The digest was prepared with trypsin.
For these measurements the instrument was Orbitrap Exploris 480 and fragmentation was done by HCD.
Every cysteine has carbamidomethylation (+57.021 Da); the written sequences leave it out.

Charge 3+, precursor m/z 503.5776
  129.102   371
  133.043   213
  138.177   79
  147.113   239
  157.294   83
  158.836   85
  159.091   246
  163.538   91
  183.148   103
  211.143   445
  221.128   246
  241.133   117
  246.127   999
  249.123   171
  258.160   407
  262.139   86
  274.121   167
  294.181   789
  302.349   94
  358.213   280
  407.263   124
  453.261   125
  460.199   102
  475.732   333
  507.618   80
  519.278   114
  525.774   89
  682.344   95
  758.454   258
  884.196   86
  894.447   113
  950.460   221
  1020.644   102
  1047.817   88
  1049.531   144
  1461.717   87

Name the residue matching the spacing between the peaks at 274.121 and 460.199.
The observed gap, 186.078, agrees with the residue mass of tryptophan (W), 186.079.

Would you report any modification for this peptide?
No reportable modification.

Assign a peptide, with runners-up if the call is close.
CLWVGPNYKEDK
Confidence: 0.99

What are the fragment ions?
129.102 (y1-18) | 133.043 (a1) | 147.113 (y1) | 159.091 (W immonium) | 246.127 (a2) | 262.139 (y2) | 274.121 (b2) | 460.199 (b3) | 475.732 (y8^2+) | 519.278 (y4) | 682.344 (y5) | 950.460 (y8) | 1049.531 (y9)

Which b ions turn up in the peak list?
b2 and b3.

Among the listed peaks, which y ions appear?
y1, y2, y4, y5, y8 and y9.

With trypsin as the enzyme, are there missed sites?
Missed after K9; count 1.

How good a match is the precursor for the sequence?
The m/z calculates to 503.5783, so the error is -1.3 ppm.